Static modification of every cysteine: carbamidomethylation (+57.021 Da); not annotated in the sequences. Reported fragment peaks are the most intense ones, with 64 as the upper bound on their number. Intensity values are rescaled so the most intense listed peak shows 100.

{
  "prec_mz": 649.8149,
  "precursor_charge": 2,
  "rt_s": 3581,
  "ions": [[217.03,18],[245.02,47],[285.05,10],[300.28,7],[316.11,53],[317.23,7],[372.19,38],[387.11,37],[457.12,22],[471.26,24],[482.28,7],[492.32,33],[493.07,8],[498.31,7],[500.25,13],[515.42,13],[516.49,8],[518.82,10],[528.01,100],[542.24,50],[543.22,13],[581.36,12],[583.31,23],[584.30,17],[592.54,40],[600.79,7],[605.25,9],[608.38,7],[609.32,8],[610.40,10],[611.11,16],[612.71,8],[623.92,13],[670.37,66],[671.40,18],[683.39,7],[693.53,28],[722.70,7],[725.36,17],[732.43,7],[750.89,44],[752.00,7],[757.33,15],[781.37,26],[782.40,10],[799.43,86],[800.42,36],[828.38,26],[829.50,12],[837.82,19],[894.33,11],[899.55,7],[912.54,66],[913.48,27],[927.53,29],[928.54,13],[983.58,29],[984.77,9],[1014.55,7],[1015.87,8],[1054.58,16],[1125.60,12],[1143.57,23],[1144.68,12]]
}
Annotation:
mz,ion
285.05,y2
372.19,y3
471.26,y4
542.24,y5
670.37,y6
799.43,y7
912.54,y8
983.58,y9
492.32,y9++
1054.58,y10
528.01,y10++
592.54,y11++
245.02,b2
316.11,b3
387.11,b4
500.25,b5
757.33,b7
828.38,b8
927.53,b9
1014.55,b10
1143.57,b11
781.37,y7-H2O
482.28,b5-H2O
1125.60,b11-H2O
217.03,a2
899.55,a9
543.22,y5 isotope
671.40,y6 isotope
800.42,y7 isotope
829.50,b8 isotope
913.48,y8 isotope
928.54,b9 isotope
984.77,y9 isotope
1144.68,b11 isotope
Best match: DEAALEKAVSEH
P(correct): 99%
Mods: none | Molecular formula: C54H87N15O22 | Calculated monoisotopic mass: 1297.6150 Da | Precursor mass error: +0.2 ppm | Bond coverage: 11 of 11 | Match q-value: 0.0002 | From protein: Saccharopine dehydrogenase [NADP(+), L-glutamate-forming] (lys9, O59711) | Protein's organism: Schizosaccharomyces pombe | Neutral mass: 1297.615 Da | Order taken from the database: none

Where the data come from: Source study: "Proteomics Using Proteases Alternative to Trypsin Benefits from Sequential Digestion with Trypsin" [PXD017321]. The sample was taken from Schizosaccharomyces pombe OY26. Recorded for this sample: strain: oy26; material: whole cell lysate; extract: in-gel digest with AspN. Peptides were generated by digestion with Asp-N. Fragmentation by CID; spectra measured on LTQ Orbitrap Elite. Expect fragment mass errors of up to 0.5 m/z.